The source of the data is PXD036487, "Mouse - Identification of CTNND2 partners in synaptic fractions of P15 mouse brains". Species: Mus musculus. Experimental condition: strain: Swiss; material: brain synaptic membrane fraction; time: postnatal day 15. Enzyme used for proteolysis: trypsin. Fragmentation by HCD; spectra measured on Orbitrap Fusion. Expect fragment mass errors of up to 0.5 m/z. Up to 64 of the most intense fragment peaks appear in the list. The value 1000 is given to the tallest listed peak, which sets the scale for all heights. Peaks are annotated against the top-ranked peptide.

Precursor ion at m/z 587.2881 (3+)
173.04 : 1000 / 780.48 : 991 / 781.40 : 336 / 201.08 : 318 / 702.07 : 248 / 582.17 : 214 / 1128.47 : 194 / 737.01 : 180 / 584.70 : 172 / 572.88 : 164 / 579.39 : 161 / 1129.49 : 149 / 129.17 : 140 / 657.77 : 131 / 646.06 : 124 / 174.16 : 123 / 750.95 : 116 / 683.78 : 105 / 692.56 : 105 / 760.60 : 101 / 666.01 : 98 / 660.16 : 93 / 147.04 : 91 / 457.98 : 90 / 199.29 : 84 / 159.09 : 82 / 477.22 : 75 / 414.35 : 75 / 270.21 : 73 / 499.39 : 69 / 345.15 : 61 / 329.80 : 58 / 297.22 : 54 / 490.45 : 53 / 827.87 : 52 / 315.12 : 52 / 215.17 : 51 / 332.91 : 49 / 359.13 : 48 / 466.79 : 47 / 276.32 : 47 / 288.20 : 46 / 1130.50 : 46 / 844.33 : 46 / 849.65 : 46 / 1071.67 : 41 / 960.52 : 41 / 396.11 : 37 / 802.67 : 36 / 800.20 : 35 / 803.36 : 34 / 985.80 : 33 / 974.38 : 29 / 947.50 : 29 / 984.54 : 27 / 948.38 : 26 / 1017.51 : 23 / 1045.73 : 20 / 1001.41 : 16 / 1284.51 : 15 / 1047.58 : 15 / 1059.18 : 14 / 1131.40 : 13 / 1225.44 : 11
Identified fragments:
m/z 147.04: y1 +K
m/z 984.54: y8
m/z 1128.47: y10 +GS
m/z 657.77: y12 2+ +SV
m/z 737.01: y14 2+ +AS
m/z 780.48: y15 2+ +S
m/z 201.08: b2 +SI
m/z 288.20: b3 +S
m/z 359.13: b4 +A
m/z 345.15: b8 2+
m/z 129.17: y1-H2O
m/z 692.56: y13-H2O 2+
m/z 827.87: y16-H2O 2+
m/z 270.21: b3-H2O
m/z 173.04: a2
m/z 1129.49: y10 isotope
Best candidate: SISASSVGSSLQDHQEK
Confidence in the match: very high, 99%
Other candidates: none close
Precursor mass error: +2.3 ppm; Share of listed intensity explained: 50%; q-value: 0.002; Protein's organism: Mus musculus